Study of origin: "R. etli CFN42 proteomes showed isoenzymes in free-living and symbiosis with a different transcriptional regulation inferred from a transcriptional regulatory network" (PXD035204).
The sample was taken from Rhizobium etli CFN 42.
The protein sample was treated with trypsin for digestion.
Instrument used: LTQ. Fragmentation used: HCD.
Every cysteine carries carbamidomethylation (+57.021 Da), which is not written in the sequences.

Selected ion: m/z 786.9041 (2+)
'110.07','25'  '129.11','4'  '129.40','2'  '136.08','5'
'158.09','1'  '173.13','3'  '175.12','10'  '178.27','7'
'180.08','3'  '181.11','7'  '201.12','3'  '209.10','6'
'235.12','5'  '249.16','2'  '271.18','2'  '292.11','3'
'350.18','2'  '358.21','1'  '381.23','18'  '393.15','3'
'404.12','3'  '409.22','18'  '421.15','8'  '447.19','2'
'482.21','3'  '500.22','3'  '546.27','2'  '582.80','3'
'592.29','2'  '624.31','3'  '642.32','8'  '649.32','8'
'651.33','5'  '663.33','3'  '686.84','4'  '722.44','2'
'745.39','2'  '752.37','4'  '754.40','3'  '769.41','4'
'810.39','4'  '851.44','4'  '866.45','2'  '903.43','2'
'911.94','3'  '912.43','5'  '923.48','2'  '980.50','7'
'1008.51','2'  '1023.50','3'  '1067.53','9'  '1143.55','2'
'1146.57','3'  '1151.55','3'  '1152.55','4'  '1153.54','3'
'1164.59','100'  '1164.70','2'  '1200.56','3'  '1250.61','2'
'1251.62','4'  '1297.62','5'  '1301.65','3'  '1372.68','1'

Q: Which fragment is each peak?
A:
175.12: y1 +R
592.29: y6
663.33: y7 +A
810.39: y8 +F
923.48: y9 +L
980.50: y10 +G
1067.53: y11 +S
1164.59: y12 +P
582.80: y12(2+)
1301.65: y13 +H
651.33: y13(2+)
1372.68: y14 +A
686.84: y14(2+)
201.12: b2 +SI
409.22: b4 +AH
158.09: y1-17
1146.57: y12-18
642.32: y13-18(2+)
173.13: a2
381.23: a4
181.11: internal AH-28
209.10: internal AH
235.12: internal HP
110.07: immonium H

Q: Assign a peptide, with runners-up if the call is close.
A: SIAHPSGLFAAAMGSR
Reliability: 99%